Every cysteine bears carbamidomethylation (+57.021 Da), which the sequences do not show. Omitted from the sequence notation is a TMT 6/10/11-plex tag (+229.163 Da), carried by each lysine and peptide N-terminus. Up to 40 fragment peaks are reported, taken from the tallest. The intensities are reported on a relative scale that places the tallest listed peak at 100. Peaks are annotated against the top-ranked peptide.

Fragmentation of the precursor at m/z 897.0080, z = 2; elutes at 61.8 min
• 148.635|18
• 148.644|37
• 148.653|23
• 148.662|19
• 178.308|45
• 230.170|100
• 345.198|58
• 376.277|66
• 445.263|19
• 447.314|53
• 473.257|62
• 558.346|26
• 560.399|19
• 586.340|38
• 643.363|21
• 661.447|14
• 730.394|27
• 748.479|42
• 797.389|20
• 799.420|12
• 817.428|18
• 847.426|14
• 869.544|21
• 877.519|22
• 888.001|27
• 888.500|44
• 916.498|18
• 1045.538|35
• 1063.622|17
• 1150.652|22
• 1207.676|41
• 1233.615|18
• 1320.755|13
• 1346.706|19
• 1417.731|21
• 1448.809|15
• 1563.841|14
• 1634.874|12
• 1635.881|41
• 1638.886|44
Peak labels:
230.170 whole tag
345.198 b1
376.277 y1
445.263 a2
447.314 y2
473.257 b2
558.346 a3
560.399 y3
586.340 b3
643.363 b4
661.447 y4
730.394 b5
748.479 y5
799.420 b6-H2O
817.428 b6
877.519 y6
888.001 precursor-H2O++
888.500 precursor-NH3++
916.498 b7
1045.538 b8
1063.622 y8
1150.652 y9
1207.676 y10
1233.615 b10
1320.755 y11
1346.706 b11
1417.731 b12
1448.809 y12
Best candidate: DQIGSSVESTIAK, probability 0.99
Elemental formula: C71[13C]8H135N17[15N]2O27
Share of listed intensity explained: 74%
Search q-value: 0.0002
Order not fixed by the main ion series: none

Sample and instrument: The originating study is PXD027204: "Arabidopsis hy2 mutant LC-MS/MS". The biological material was derived from Arabidopsis thaliana. The sample: strain: Col-4; material: seedlings; genotype: wild type; medium: half-strength Murashige and Skoog, 1% sucrose, agar; fraction: 5. Protein cleavage by trypsin. MS2 spectra: HCD, acquired on Orbitrap Fusion Lumos.